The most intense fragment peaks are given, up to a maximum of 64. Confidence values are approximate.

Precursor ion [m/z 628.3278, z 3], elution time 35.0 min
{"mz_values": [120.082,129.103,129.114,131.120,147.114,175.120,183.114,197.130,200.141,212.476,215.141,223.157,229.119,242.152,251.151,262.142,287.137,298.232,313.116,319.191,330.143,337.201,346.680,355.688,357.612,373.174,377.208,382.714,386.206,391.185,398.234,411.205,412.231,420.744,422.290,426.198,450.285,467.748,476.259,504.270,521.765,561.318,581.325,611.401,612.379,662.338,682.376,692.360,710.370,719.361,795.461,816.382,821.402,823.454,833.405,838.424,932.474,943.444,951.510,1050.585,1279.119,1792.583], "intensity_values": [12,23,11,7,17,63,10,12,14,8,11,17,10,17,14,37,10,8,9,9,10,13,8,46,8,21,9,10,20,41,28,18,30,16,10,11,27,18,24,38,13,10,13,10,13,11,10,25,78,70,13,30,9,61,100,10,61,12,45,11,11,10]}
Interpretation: KAHIMEIQVNGGTIEDK [99%]
Modifications: none; Elemental formula: C80H135N23O27S; Mass error: -0.1 ppm; Matched intensity: 75%; Bonds covered: 14 of 16; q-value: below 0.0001
Peak annotations:
129.103: y1-H2O
147.114: y1
183.114: b2-NH3
197.130: int TI-H2O
200.141: b2
215.141: int TI
223.157: int HI-CO
242.152: int IQ
251.151: int HI
262.142: y2
319.191: b3-H2O
330.143: int NGGT
337.201: b3
346.680: b6-H2O++
355.688: b6++
373.174: y3-H2O
391.185: y3
412.231: b7++
422.290: a4
450.285: b4
467.748: b8-NH3++
476.259: b8++
504.270: y4
521.765: y10-H2O++
581.325: b5
662.338: y6
682.376: a6
692.360: b6-H2O
710.370: b6
719.361: y7
795.461: a7
816.382: y8-NH3
823.454: b7
833.405: y8
932.474: y9
951.510: b8
1050.585: b9

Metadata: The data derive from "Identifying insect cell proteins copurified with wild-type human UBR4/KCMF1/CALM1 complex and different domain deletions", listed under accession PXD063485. This sample is of Trichoplusia ni origin. Sample conditions: strain: High Five cells; material: purified recombinant human UBR4/KCMF1/CALM1 complex with copurified insect proteins; extract: HisTrap affinity and size-exclusion purification. Digestion protease: trypsin. Peptides were fragmented with HCD and the spectra were recorded on Orbitrap Exploris 480.